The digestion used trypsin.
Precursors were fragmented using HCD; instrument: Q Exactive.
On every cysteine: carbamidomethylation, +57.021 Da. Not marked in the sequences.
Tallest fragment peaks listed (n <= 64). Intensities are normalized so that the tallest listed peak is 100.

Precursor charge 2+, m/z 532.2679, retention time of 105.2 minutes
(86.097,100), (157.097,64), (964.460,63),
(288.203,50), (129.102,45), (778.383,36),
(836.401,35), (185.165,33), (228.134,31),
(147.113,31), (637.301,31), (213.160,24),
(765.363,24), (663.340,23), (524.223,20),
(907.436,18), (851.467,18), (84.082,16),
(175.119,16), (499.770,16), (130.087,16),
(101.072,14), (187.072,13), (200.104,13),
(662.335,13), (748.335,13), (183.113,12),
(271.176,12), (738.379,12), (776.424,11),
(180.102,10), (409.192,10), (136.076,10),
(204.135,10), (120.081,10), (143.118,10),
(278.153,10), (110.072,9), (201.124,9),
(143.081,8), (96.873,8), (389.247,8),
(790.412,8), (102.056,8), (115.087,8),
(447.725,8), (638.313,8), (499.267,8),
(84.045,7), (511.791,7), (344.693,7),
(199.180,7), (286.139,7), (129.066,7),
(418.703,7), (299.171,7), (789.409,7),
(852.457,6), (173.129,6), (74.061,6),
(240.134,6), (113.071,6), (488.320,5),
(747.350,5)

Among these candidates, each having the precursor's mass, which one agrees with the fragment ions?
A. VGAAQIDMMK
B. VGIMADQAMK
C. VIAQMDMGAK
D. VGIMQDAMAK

Answer: A (VGAAQIDMMK). Looking at matched b and y ions, we get 13 for A, 5 for B, 3 for C and 4 for D.

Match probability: 99%
Assigned peaks: 84.045 -> imm. Q-NH3 | 84.082 -> imm. K-NH3 | 86.097 -> imm. L/I | 101.072 -> imm. Q | 115.087 -> int. AA-CO | 129.066 -> int. GA | 129.102 -> a2 | 130.087 -> y1-NH3 | 143.081 -> int. AA | 147.113 -> y1 | 157.097 -> b2 | 200.104 -> int. AQ | 228.134 -> b3 | 271.176 -> a4 | 278.153 -> y2 | 299.171 -> b4 | 409.192 -> y3 | 418.703 -> y7++ | 524.223 -> y4 | 637.301 -> y5 | 638.313 -> b7-NH3 | 747.350 -> y6-H2O | 748.335 -> y6-NH3 | 765.363 -> y6 | 836.401 -> y7 | 907.436 -> y8 | 964.460 -> y9